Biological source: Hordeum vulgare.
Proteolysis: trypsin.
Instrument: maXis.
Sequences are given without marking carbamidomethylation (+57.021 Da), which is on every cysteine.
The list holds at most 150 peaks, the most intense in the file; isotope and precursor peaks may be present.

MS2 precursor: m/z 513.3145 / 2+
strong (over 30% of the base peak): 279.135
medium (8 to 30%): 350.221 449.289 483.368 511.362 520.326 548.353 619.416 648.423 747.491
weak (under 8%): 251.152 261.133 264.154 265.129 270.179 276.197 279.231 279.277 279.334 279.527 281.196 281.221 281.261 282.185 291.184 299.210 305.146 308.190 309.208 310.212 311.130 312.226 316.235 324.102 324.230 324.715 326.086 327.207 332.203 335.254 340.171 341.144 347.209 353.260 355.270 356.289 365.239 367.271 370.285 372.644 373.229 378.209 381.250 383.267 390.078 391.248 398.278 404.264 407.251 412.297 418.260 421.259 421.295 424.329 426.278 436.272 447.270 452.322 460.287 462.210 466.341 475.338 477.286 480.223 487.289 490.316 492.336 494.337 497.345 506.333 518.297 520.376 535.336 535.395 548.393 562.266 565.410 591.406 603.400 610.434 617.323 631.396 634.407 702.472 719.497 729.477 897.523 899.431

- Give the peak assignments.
  251.15 int(IH), 279.14 y2, 281.20 b3-H2O, 282.19 b3-NH3, 299.21 b3, 324.72 b6^2, 350.22 int(VIH), 370.29 a4, 378.21 y3, 381.25 b4-NH3, 383.27 int(AVVI), 398.28 b4, 449.29 int(VVIH), 483.37 a5, 494.34 b5-NH3, 511.36 b5, 631.40 b6-NH3, 648.42 b6, 719.50 a7, 729.48 b7-H2O, 747.49 b7, 897.52 y8

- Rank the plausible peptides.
  KAVVIHVPY, 98%

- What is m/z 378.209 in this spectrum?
  Assignment for m/z 378.209: y3, i.e. the last 3 residues (VPY), charge 1+.

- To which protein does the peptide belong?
  Small ribosomal subunit protein eS7 (RPS7, Q949H0), residues 59 to 67.